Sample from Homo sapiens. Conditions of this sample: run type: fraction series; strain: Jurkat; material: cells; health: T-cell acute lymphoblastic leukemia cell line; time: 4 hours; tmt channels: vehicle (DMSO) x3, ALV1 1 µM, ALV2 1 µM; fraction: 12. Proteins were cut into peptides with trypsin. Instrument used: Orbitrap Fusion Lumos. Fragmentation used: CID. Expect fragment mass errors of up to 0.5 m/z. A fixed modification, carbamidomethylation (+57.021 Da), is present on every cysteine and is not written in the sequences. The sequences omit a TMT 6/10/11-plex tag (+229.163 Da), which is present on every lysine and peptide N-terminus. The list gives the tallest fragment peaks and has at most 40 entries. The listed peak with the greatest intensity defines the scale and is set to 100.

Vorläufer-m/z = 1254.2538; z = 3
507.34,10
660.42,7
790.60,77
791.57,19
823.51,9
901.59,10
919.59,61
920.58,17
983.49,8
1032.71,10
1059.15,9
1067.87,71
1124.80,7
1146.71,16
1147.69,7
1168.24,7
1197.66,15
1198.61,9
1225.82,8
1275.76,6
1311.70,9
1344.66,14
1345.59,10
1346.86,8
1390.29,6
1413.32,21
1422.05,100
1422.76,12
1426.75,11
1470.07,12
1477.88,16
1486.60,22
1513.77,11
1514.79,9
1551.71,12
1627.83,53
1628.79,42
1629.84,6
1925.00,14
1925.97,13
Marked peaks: 507.34 (y2); 790.60 (y5); 919.59 (y6); 1032.71 (y7); 1146.71 (y8); 1275.76 (y9); 1346.86 (y10); 1067.87 (y17^2+); 1124.80 (y18^2+); 1168.24 (y19^2+); 1225.82 (y20^2+); 1470.07 (y24^2+); 660.42 (b4); 823.51 (b5); 983.49 (b6); 1197.66 (b8); 1311.70 (b9); 1426.75 (b10); 1513.77 (b11); 1925.00 (b15); 1422.05 (b23^2+); 1486.60 (b24^2+); 901.59 (y6-H2O); 1627.83 (b12 or b27^2+); 791.57 (y5 isotope); 920.58 (y6 isotope); 1147.69 (y8 isotope); 1198.61 (b8 isotope); 1514.79 (b11 isotope); 1925.97 (b15 isotope)
Best hit: DSDIYCTLNDSNPSLCNSEAENIEPSVMK (confident)
Theoretical neutral mass: 3759.7320 Da
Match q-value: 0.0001
Protein: Histone-lysine N-methyltransferase SETD2 (SETD2, Q9BYW2)